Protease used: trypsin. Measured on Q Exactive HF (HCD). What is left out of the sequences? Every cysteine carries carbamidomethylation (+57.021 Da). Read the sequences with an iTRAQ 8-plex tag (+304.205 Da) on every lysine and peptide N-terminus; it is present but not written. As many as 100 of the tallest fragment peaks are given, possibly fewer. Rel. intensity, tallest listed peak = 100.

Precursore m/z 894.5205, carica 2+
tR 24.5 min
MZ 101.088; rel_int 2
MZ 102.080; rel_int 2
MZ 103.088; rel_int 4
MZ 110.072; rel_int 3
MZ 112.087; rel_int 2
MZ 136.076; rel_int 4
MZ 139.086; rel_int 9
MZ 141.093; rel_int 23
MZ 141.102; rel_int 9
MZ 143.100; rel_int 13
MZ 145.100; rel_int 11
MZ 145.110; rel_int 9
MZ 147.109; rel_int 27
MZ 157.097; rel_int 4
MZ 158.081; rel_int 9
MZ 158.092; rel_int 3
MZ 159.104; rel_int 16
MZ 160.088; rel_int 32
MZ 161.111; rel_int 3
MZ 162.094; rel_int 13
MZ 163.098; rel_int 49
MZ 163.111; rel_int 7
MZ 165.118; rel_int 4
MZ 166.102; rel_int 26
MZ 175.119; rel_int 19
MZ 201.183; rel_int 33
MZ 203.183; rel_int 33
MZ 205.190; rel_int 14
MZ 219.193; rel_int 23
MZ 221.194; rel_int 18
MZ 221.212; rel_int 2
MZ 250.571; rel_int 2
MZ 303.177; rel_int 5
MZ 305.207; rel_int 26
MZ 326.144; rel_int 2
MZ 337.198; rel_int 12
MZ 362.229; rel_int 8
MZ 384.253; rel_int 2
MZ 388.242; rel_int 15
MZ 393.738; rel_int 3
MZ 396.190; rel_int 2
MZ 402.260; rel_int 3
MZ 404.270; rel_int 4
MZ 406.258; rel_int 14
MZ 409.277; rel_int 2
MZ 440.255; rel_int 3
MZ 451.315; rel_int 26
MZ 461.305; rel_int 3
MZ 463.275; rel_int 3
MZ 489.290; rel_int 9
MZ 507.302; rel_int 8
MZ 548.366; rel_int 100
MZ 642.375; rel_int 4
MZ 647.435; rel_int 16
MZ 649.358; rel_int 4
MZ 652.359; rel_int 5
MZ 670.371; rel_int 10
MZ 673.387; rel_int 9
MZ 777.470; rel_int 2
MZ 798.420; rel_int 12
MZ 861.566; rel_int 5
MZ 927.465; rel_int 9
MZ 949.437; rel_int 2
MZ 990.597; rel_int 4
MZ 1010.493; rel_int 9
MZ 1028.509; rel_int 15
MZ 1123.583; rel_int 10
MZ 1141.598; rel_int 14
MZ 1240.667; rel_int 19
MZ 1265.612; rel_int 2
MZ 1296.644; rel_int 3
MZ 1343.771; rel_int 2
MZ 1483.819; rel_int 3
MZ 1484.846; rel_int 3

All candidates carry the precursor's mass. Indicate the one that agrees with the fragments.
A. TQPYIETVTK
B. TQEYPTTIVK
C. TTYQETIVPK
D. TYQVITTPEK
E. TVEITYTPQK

It is C, TTYQETIVPK.

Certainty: 0.99
What each peak is: y2 = 548.366, y1 = 451.315, b8 = 1240.667, y3 = 647.435, b6 = 1028.509, b1 = 406.258, b7 = 1141.598, b4 = 798.420, b3 = 670.371, b7-H2O = 1123.583, b6-H2O = 1010.493, b2-H2O = 489.290, b5 = 927.465, b2 = 507.302, b3-H2O = 652.359, y5 = 861.566, imm(Y) = 136.076, y6 = 990.597, a3 = 642.375